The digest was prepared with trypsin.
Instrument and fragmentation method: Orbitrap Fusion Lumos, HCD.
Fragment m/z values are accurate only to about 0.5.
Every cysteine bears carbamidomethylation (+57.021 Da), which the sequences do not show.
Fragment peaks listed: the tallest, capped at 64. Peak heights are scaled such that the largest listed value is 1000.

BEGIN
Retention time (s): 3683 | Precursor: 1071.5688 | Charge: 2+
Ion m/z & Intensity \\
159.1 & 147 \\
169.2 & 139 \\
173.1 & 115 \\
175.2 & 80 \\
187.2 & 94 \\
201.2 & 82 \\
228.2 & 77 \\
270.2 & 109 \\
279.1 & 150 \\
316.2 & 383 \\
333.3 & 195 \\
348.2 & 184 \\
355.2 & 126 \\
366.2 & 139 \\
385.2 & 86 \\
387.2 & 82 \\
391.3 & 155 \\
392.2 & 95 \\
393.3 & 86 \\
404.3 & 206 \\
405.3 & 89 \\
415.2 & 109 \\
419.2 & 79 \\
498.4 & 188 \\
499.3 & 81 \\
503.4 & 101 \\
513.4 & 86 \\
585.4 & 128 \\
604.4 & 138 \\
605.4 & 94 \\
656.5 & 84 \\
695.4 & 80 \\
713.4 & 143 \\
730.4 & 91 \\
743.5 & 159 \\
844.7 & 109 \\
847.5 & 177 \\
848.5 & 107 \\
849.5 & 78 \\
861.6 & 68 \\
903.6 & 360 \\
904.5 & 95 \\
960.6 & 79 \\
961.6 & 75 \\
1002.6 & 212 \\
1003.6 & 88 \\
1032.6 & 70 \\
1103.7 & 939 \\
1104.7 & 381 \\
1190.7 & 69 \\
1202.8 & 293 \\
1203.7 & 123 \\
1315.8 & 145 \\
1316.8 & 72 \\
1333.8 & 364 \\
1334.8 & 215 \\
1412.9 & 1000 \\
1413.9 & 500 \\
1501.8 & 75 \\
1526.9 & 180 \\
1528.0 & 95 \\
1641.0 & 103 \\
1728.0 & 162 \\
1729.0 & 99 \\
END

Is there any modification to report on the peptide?
No.

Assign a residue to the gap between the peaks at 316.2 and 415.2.
The residue matching the gap of 99.0 is valine (V), residue mass 99.1.

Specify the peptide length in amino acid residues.
The peptide has 20 residues.

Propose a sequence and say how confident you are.
SIDVSNNPLVTVCSASPIIR
Estimated confidence: 0.99

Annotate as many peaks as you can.
| m/z | ion |
|---|---|
| 1412.9 | y13 |
| 1103.7 | y10 |
| 1413.9 | y13 iso1 |
| 316.2 | b3 |
| 1104.7 | y10 iso1 |
| 903.6 | y8 |
| 1202.8 | y11 |
| 1002.6 | y9 |
| 498.4 | y4 |
| 1526.9 | y14 |
| 1728.0 | y16 |
| 743.5 | y7 |
| 1315.8 | y12 |
| 713.4 | b7-NH3 |
| 585.4 | y5 |
| 1203.7 | y11 iso1 |
| 173.1 | a2 |
| 415.2 | b4 |
| 1641.0 | y15 |
| 1729.0 | y16 iso1 |
| 1528.0 | y14 iso1 |
| 904.5 | y8 iso1 |
| 730.4 | b7 |
| 1003.6 | y9 iso1 |
| 656.5 | y6 |
| 201.2 | b2 |
| 387.2 | a4 |
| 499.3 | y4 iso1 |
| 175.2 | y1 |
| 1316.8 | y12 iso1 |

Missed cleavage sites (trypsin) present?
No site was missed.

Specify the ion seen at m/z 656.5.
The signal at m/z 656.5 corresponds to y6, namely the last 6 residues (ASPIIR), charge 1+.

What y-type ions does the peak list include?
y1, y4, y5, y6, y7, y8, y9, y10, y11, y12, y13, y14, y15 and y16.